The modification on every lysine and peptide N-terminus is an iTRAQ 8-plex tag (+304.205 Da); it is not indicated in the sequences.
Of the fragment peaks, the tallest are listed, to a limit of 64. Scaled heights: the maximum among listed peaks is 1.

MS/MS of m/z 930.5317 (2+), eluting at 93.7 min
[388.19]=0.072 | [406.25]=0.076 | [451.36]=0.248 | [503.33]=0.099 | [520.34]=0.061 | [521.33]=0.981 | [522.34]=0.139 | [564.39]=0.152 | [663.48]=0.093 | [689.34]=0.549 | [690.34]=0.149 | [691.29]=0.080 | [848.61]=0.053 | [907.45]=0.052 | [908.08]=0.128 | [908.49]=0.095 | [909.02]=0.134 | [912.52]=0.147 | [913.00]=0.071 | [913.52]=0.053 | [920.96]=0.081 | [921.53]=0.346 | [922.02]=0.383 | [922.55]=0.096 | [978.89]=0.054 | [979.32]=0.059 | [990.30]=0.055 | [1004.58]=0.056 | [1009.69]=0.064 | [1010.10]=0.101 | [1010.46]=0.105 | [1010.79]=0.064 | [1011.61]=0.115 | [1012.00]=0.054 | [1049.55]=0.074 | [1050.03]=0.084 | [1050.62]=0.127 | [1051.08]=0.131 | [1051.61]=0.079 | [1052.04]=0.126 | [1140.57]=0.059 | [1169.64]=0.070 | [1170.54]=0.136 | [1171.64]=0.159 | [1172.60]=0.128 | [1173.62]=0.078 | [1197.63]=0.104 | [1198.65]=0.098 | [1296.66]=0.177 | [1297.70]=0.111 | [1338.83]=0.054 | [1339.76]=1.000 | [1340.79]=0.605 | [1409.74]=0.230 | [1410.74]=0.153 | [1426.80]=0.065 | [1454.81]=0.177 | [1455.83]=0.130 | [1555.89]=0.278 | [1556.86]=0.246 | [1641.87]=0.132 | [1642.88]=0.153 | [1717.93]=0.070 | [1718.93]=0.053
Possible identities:
* TN(+0.98)STFNQVVLK [fairly high, 95%]
Mods: deamidation on N2; Backbone bonds with an ion: 6 of 10; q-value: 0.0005; Observed mass: 1859.049 Da; Order taken from the database: S3-F5, N6-V8
Fragment annotation: 451.36 (y(1)); 564.39 (y(2)); 663.48 (y(3)); 1004.58 (y(6)); 1339.76 (y(9)); 1454.81 (y(10)); 406.25 (b(1)); 521.33 (b(2)); 1197.63 (b(8)); 1296.66 (b(9)); 1409.74 (b(10)); 1169.64 (a(8)); 922.02 (p-H2O²⁺); 522.34 (b(2) M+1); 1198.65 (b(8) M+1); 1297.70 (b(9) M+1); 1340.79 (y(9) M+1); 1410.74 (b(10) M+1); 1455.83 (y(10) M+1)

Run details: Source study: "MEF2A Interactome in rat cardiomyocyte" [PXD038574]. The sample was sourced from Rattus norvegicus. The sample: strain: Sprague Dawley; material: primary neonatal cardiomyocytes; treatment: anti-Flag immunoprecipitation; medium: DMEM/F12 with 10% fetal bovine serum; mixed conditions: 3 Flag-MEF2A transfected and 3 non-transfected control IPs. Digestion enzyme: trypsin. How were the spectra acquired? On Orbitrap Fusion, using CID. MS2 resolution: low (0.5 m/z tolerance).